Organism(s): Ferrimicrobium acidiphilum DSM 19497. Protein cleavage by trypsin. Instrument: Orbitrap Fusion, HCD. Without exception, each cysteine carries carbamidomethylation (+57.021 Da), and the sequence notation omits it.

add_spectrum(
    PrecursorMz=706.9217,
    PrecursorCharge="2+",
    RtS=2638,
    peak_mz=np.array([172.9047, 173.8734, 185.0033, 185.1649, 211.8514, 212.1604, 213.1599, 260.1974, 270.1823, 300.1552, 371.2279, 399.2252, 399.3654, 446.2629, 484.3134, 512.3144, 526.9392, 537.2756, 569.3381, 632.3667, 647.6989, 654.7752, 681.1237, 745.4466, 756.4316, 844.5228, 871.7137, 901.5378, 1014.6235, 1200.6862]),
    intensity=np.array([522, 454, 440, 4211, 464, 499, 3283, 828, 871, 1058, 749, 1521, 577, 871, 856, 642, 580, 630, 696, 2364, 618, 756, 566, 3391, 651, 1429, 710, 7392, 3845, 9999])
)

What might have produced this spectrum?
1. LVGELGVLSVADIK - secure

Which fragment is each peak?
  185.1649 a(2)
  213.1599 b(2)
  260.1974 y(2)
  270.1823 b(3)
  300.1552 int GEL
  371.2279 a(4)
  399.2252 b(4)
  446.2629 y(4)
  484.3134 a(5)
  512.3144 b(5)
  569.3381 b(6)
  632.3667 y(6)
  745.4466 y(7)
  844.5228 y(8)
  901.5378 y(9)
  1014.6235 y(10)
  1200.6862 y(12)

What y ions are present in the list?
y2, y4, y6, y7, y8, y9, y10 and y12.

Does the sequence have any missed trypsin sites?
Zero.

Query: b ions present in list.
b2, b3, b4, b5 and b6.

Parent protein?
2-oxoisovalerate dehydrogenase subunit alpha (bkdA, A0A0D8FVA3), residues 20 to 33.